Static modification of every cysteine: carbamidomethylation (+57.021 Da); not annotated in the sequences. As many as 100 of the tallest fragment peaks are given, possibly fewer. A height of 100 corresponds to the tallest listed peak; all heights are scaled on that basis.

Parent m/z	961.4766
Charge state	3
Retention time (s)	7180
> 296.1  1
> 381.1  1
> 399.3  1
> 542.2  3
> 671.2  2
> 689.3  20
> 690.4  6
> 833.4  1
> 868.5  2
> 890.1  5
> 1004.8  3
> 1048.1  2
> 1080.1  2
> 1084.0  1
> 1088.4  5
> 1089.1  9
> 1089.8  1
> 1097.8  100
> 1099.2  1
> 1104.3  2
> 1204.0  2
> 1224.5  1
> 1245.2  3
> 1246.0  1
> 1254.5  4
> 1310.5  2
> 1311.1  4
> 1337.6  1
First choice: FFDQCKDGLILSKLINDSVPDTIDE [probable, 90%]
PTMs: only the fixed ones
Formula: C127H200N30O44S
Monoisotopic mass: 2881.4055 Da
Error: +0.8 ppm
Matched intensity: 82%
Measured neutral mass: 2881.408 Da
Labelled peaks: 689.3 [y6]; 690.4 [y6 iso1]; 890.1 [b15^2]; 1004.8 [b17^2]; 1048.1 [b18^2]; 1088.4 [b19-H2O^2]; 1097.8 [b19^2]; 1224.5 [b10]; 1245.2 [b22-H2O^2]; 1254.5 [b22^2]; 1311.1 [b23^2]; 1337.6 [b11]

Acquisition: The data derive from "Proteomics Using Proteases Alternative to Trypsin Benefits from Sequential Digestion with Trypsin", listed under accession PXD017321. Species sampled: Schizosaccharomyces pombe OY26. Conditions of this sample: strain: oy26; material: whole cell lysate; extract: in-gel digest with GluC. The peptides result from digestion with Glu-C. MS2 spectra: CID, acquired on LTQ Orbitrap Elite. Fragments were measured at unit resolution, so match them within 0.5 m/z.